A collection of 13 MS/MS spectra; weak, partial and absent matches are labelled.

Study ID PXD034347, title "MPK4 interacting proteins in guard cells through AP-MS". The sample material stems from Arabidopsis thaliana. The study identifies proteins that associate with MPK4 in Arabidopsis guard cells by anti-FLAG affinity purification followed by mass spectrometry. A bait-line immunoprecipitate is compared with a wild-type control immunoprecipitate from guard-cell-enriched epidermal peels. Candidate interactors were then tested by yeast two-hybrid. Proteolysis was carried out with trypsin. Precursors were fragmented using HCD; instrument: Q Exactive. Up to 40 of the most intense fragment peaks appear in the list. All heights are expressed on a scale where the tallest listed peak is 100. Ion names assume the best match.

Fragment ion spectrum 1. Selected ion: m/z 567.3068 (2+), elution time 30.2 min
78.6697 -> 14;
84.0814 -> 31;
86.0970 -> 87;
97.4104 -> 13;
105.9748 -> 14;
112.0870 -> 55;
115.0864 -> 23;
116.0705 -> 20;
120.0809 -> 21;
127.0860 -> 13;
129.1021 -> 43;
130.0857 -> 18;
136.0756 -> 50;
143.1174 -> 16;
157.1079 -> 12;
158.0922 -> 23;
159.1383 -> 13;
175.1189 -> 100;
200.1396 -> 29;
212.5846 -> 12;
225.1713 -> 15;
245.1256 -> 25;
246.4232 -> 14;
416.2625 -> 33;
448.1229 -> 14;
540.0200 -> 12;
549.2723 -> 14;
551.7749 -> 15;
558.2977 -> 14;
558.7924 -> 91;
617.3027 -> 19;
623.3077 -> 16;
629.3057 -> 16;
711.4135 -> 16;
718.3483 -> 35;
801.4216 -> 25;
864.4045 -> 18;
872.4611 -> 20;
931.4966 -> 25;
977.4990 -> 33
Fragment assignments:
  175.1189 y1
  864.4045 y7
  977.4990 y8
  617.3027 b4
  801.4216 b6
  872.4611 b7
  157.1079 y1-H2O
  158.0922 y1-NH3
  245.1256 y2-NH3
  718.3483 y6-NH3
  558.2977 precursor-H2O^2
  558.7924 precursor-NH3^2
  86.0970 immonium L/I
  112.0870 immonium R-NH3
Likeliest peptide: RLEW(diox)IAASR
ID confidence: 90%
Mods: dioxidation on W4
Bonds covered: 6 of 8
Measured neutral mass: 1132.599 Da

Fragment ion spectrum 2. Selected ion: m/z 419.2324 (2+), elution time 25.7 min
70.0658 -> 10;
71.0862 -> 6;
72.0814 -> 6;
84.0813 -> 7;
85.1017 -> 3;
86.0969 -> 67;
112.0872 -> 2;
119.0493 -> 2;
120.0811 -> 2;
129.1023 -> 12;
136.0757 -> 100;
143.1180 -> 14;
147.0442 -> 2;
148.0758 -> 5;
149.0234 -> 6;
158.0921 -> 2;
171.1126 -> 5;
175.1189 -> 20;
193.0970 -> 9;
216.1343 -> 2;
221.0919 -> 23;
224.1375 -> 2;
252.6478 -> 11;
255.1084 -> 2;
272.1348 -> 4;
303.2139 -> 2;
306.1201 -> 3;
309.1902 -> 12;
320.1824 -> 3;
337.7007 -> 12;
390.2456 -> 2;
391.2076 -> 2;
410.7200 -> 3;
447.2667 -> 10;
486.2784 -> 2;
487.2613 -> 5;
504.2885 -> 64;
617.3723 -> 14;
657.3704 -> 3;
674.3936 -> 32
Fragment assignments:
  175.1189 y1
  303.2139 y2
  390.2456 y3
  447.2667 y4
  224.1375 y4^2
  504.2885 y5
  252.6478 y5^2
  617.3723 y6
  309.1902 y6^2
  674.3936 y7
  337.7007 y7^2
  221.0919 b2
  158.0921 y1-NH3
  486.2784 y5-H2O
  487.2613 y5-NH3
  657.3704 y7-NH3
  193.0970 a2
  410.7200 precursor-NH3^2
  143.1180 internal GL-CO
  171.1126 internal GL
  216.1343 internal SK
  84.0813 immonium K-NH3
  86.0969 immonium L/I
  112.0872 immonium R-NH3
  136.0757 immonium Y
Likeliest peptide: YGLGGSKR
ID confidence: 99%
Mods: none
Bonds covered: 7 of 7
Measured neutral mass: 836.450 Da
Termini: one end was not made by the enzyme

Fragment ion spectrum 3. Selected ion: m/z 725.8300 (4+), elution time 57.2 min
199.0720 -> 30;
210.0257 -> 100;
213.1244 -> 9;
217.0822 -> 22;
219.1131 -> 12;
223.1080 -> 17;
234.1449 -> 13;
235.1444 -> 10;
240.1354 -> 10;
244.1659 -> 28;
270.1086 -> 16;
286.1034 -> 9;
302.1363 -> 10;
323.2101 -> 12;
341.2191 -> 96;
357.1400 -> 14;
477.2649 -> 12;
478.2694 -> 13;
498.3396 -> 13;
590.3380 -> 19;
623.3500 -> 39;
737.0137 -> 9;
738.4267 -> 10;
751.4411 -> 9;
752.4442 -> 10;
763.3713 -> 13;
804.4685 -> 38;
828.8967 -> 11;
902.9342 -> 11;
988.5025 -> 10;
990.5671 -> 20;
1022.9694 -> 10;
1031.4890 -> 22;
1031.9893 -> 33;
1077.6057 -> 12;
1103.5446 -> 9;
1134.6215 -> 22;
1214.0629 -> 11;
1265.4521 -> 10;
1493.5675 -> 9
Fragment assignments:
  244.1659 y2
  341.2191 y3
  235.1444 y4^2
  623.3500 y6
  751.4411 y7
  763.3713 y12^2
  828.8967 y13^2
  1031.4890 y17^2
  1214.0629 y20^2
  323.2101 y3-H2O
  1022.9694 y17-NH3^2
  270.1086 b3-H2O
  357.1400 b4-H2O
  302.1363 internal SVD
  1031.9893 y17^2 M+1
Likeliest peptide: ASESVDSYGNSFMHW(diox)YQQKPGQPPK
ID confidence: 30%
Measured neutral mass: 2899.291 Da

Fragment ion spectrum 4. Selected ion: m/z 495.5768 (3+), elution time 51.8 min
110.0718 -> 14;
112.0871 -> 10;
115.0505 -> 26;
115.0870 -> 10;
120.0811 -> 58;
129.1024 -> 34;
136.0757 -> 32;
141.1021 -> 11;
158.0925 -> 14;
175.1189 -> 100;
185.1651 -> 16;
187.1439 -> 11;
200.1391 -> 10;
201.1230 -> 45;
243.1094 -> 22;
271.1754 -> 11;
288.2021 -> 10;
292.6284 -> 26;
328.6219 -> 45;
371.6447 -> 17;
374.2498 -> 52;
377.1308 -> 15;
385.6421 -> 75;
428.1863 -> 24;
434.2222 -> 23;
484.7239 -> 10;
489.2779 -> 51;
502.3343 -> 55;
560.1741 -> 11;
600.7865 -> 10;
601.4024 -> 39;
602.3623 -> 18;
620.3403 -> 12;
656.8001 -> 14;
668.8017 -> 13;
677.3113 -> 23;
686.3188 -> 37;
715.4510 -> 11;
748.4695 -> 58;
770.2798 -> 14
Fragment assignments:
  175.1189 y1
  374.2498 y3
  489.2779 y4
  602.3623 y5
  715.4510 y6
  600.7865 y10^2
  686.3188 y12^2
  770.2798 b7
  158.0925 y1-NH3
  677.3113 y12-H2O^2
  243.1094 internal GNA
  112.0871 immonium R-NH3
  120.0811 immonium F
Likeliest peptide: IGNAFDNIIDAKR, carrying a calcium ion in place of two protons (+37.947 Da) at an undetermined site
ID confidence: 90%
Measured neutral mass: 1483.709 Da

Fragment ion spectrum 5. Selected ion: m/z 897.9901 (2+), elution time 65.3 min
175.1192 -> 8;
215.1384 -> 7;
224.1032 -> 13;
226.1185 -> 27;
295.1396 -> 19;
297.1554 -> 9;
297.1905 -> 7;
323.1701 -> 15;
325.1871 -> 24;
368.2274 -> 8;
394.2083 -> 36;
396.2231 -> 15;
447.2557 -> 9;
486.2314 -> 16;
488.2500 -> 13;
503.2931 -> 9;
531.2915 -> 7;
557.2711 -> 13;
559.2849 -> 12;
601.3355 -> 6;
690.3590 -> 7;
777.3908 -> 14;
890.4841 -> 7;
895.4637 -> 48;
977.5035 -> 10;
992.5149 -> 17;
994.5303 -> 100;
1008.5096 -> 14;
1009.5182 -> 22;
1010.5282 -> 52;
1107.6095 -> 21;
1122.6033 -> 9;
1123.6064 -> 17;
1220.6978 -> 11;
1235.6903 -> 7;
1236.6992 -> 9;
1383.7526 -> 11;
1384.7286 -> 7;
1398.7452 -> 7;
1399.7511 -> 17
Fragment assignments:
  175.1192 y1
  503.2931 y4
  1010.5282 y9
  1123.6064 y10
  1236.6992 y11
  1399.7511 y12
  297.1554 b3
  396.2231 b4
  559.2849 b5
  895.4637 y8-H2O
  992.5149 y9-H2O
  368.2274 a4
  531.2915 a5
  325.1871 internal PQV
  488.2500 internal PQVY
  601.3355 internal PQVYI
Likeliest peptide: APQVYILPP(ox)PAEQLSR
ID confidence: 10%
Competing matches: APQVYILPPP(ox)AEQLSR (10%); APQVYILP(ox)PPAEQLSR (10%)
Measured neutral mass: 1793.966 Da

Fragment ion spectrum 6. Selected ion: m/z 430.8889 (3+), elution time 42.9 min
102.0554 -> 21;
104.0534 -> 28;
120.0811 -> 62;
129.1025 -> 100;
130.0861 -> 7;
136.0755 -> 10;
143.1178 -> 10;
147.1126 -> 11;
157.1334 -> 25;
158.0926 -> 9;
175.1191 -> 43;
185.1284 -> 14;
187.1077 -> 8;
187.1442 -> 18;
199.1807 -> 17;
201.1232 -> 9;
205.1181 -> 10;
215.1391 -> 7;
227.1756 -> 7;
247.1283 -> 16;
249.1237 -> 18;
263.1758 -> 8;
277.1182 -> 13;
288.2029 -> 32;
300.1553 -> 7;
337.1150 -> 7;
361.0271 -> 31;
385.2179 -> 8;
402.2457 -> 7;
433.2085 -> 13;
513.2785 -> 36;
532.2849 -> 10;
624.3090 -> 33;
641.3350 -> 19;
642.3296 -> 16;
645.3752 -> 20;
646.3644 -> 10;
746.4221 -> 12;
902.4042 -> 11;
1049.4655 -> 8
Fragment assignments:
  175.1191 y1
  288.2029 y2
  402.2457 y3
  513.2785 y4
  902.4042 y7
  1049.4655 y8
  158.0926 y1-NH3
  385.2179 y3-NH3
  624.3090 y5-H2O
  102.0554 immonium E
  104.0534 immonium M
  120.0811 immonium F
Likeliest peptide: IKFEMEQ(-nh3)NLR
ID confidence: 40%
Competing matches: IKFEMEQN(-nh3)LR (30%)
Measured neutral mass: 1289.645 Da

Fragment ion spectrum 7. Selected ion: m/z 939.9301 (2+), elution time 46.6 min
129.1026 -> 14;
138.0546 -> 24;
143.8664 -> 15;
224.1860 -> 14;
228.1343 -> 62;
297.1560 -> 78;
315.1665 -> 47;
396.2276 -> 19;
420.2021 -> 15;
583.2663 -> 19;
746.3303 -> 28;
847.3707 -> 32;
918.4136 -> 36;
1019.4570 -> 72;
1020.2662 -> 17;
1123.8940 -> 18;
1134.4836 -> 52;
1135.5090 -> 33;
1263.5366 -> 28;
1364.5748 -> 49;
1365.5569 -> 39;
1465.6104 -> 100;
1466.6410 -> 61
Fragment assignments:
  420.2021 y3
  583.2663 y4
  746.3303 y5
  847.3707 y6
  918.4136 y7
  1019.4570 y8
  1134.4836 y9
  1263.5366 y10
  1364.5748 y11
  1465.6104 y12
  228.1343 b2
  315.1665 b3
  297.1560 b3-H2O
  396.2276 b4-H2O
Likeliest peptide: LNSVTTEDTATYYC(cam)AR(me)
ID confidence: 90%
Mods: carbamidomethylation on C14 and methylation on R16
Bonds covered: 12 of 15
Measured neutral mass: 1877.846 Da

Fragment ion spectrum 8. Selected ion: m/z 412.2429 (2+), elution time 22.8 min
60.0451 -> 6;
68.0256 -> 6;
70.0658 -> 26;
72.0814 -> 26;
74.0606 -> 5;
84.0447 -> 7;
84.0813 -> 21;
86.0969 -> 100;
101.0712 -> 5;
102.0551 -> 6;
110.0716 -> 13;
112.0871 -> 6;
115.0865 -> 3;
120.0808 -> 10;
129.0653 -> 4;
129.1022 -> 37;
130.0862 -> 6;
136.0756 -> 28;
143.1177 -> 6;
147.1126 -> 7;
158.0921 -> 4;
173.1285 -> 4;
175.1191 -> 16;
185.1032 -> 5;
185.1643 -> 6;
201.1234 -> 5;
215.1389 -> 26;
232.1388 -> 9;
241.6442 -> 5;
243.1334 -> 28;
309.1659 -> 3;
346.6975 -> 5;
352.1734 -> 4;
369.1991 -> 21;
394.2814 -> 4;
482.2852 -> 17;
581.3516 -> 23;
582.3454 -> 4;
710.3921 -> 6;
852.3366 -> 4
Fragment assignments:
  175.1191 y1
  232.1388 y2
  369.1991 y3
  482.2852 y4
  241.6442 y4^2
  581.3516 y5
  710.3921 y6
  243.1334 b2
  158.0921 y1-NH3
  352.1734 y3-NH3
  346.6975 y6-H2O^2
  215.1389 a2
  72.0814 immonium V
  84.0447 immonium E-H2O
  86.0969 immonium L/I
  102.0551 immonium E
  110.0716 immonium H
  112.0871 immonium R-NH3
Likeliest peptide: LEVIHGR
ID confidence: 99%
Mods: none
Bonds covered: 6 of 6
Protein's organism: Arabidopsis thaliana
Measured neutral mass: 822.471 Da
Termini: one end was not made by the enzyme

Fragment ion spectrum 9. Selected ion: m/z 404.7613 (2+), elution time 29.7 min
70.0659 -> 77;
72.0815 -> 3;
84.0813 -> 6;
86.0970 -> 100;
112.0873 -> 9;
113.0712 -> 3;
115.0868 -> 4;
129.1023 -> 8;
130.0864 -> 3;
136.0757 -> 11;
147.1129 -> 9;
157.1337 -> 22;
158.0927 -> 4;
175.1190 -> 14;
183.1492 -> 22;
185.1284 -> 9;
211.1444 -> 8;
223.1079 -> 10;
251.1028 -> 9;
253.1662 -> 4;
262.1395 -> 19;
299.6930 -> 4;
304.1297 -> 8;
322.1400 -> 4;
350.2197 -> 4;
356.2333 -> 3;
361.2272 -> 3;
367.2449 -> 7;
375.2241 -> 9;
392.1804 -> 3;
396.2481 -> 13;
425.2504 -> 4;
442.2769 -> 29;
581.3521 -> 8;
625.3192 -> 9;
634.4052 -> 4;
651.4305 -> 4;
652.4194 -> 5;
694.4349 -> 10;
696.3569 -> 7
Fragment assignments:
  175.1190 y1
  442.2769 y4
  299.6930 y5^2
  356.2333 y6^2
  211.1444 b2
  367.2449 b3
  634.4052 b6
  158.0927 y1-NH3
  425.2504 y4-NH3
  581.3521 y5-NH3
  694.4349 y6-NH3
  350.2197 b3-NH3
  183.1492 a2
  396.2481 precursor-NH3^2
  70.0659 immonium P
  86.0970 immonium L/I
  112.0873 immonium R-NH3
Likeliest peptide: PLRPIGR
ID confidence: 70%
Competing matches: PIRPIGR (20%)
Measured neutral mass: 807.508 Da

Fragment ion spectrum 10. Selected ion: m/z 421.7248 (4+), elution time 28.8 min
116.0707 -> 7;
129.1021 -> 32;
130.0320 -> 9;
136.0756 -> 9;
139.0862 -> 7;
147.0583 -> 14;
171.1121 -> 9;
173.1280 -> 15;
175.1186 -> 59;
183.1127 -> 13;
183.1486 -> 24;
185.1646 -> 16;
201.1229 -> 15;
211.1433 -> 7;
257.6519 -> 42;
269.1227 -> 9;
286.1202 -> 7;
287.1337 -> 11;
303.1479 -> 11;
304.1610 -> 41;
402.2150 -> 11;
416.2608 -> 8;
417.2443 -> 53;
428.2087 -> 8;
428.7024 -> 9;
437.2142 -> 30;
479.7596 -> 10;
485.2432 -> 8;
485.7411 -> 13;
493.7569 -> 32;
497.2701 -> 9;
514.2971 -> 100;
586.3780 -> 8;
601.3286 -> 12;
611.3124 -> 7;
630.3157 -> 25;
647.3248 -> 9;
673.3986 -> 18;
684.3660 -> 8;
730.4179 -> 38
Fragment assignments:
  175.1186 y1
  304.1610 y2
  417.2443 y3
  514.2971 y4
  257.6519 y4^2
  601.3286 y5
  303.1479 b2
  402.2150 b3
  437.2142 b7^2
  493.7569 b8^2
  287.1337 y2-NH3
  497.2701 y4-NH3
  286.1202 b2-NH3
  428.2087 b7-H2O^2
  428.7024 b7-NH3^2
  485.2432 b8-NH3^2
  183.1486 internal LP-CO
  211.1433 internal LP
Likeliest peptide: C(cam)K(me)VNNKDLPSPIER
ID confidence: 80%
Competing matches: C(cam)KVNNKD(me)LPSPIER (5%)
Measured neutral mass: 1682.870 Da

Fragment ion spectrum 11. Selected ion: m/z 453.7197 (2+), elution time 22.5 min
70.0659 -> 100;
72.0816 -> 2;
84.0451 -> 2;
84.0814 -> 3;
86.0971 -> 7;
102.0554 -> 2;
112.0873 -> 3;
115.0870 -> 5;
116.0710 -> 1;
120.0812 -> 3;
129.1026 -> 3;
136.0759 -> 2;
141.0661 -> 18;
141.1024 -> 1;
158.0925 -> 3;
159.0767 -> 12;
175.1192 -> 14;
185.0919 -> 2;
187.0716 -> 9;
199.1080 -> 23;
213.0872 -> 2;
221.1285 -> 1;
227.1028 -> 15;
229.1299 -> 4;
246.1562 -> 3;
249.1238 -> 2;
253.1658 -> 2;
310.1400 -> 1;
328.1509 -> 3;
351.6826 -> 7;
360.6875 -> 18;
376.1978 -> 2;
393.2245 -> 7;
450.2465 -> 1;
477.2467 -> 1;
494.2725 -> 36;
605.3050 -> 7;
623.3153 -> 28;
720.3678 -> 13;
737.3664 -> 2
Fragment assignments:
  175.1192 y1
  246.1562 y2
  393.2245 y3
  494.2725 y4
  623.3153 y5
  720.3678 y6
  360.6875 y6^2
  187.0716 b2
  158.0925 y1-NH3
  229.1299 y2-NH3
  376.1978 y3-NH3
  477.2467 y4-NH3
  605.3050 y5-H2O
  351.6826 y6-H2O^2
  159.0767 a2
  185.0919 internal DP-CO
  199.1080 internal PE-CO
  213.0872 internal DP
  221.1285 internal TF-CO
  227.1028 internal PE
  249.1238 internal TF
  310.1400 internal PET-H2O
  328.1509 internal PET
  70.0659 immonium P
  84.0451 immonium E-H2O
  102.0554 immonium E
  112.0873 immonium R-NH3
  120.0812 immonium F
Likeliest peptide: ADPETFAR
ID confidence: 99%
Mods: none
Bonds covered: 6 of 7
Measured neutral mass: 905.425 Da
Termini: one end was not made by the enzyme

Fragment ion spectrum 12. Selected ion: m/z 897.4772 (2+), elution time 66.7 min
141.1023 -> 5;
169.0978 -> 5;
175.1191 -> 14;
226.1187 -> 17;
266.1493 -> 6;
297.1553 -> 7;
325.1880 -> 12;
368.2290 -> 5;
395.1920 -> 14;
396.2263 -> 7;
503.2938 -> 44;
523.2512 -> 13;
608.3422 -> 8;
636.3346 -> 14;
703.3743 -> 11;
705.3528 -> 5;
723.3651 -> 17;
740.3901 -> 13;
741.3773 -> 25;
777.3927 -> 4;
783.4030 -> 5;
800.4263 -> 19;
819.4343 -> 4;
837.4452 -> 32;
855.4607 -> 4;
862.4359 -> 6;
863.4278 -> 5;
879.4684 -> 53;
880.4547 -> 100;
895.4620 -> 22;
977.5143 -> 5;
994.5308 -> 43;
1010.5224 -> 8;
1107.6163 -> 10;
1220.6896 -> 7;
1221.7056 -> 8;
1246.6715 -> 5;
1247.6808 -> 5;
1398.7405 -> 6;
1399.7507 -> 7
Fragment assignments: none
Likeliest peptide: not identified
Measured neutral mass: 1792.940 Da

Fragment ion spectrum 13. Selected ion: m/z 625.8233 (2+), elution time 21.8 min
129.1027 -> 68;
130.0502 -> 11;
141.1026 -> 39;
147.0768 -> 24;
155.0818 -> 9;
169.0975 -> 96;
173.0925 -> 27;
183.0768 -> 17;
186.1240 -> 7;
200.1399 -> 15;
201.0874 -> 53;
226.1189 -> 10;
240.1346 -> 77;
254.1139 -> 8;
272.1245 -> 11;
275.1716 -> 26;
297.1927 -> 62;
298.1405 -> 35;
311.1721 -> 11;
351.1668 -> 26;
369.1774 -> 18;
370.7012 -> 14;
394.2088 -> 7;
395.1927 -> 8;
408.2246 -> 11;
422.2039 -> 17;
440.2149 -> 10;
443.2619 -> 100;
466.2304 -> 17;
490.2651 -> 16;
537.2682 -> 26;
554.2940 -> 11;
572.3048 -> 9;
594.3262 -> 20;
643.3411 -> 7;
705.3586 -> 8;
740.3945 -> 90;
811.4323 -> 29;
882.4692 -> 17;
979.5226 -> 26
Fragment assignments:
  275.1716 y2
  811.4323 y7
  882.4692 y8
  979.5226 y9
  490.2651 y9^2
  201.0874 b2
  272.1245 b3
  369.1774 b4
  440.2149 b5
  129.1027 y1-H2O
  183.0768 b2-H2O
  254.1139 b3-H2O
  351.1668 b4-H2O
  422.2039 b5-H2O
  173.0925 a2
  240.1346 internal AAP
  297.1927 internal PAK
  298.1405 internal PAE
  311.1721 internal AAPA
  594.3262 internal PAKPAE
Likeliest peptide: EAAPAKPAEE(-h2o)QK
ID confidence: 30%
Competing matches: EAAAPKPAEE(-h2o)QK (5%)
Measured neutral mass: 1249.632 Da